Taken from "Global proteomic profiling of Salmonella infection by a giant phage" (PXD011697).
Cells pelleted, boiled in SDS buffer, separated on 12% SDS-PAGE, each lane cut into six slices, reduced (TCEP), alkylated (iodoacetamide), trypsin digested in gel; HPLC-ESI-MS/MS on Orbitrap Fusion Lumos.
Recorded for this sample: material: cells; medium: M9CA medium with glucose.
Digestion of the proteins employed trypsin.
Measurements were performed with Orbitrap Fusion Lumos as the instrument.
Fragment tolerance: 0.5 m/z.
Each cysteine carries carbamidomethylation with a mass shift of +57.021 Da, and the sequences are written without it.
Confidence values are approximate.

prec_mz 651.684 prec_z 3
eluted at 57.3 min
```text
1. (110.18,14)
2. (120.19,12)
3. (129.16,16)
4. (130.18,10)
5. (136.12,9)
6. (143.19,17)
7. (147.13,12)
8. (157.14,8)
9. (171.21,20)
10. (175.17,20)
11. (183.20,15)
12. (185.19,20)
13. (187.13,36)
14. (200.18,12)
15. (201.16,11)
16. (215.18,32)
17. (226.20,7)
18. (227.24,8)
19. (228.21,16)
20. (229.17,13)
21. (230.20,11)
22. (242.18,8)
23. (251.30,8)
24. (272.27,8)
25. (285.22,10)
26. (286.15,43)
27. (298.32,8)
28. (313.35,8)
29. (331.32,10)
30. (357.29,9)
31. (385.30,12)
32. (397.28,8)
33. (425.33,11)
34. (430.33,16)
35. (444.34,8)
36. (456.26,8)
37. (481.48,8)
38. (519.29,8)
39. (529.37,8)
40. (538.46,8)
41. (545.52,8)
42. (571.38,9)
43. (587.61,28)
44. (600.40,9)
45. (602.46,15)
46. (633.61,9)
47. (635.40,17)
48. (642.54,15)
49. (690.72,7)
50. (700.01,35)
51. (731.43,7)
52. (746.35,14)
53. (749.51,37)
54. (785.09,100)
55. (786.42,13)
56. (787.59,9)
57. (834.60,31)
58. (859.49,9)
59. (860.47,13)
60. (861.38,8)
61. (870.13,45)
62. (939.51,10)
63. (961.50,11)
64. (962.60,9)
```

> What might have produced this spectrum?
DVAVAVESSRPGTIPEAVR (99%)

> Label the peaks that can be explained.
785.09	y15^2
870.13	y17^2
286.15	b3
749.51	y14^2
187.13	a2
700.01	y13^2
215.18	b2
834.60	y16^2
175.17	y1
635.40	y12^2 or b13^2
385.30	b4
939.51	y9
571.38	y5
456.26	b5
157.14	y1-18
731.43	b15-18^2

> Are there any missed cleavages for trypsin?
There are none.

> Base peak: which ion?
Ion: y15^2. m/z: 785.09. Corresponds to the last 15 residues (AVESSRPGTIPEAVR), charge 2+.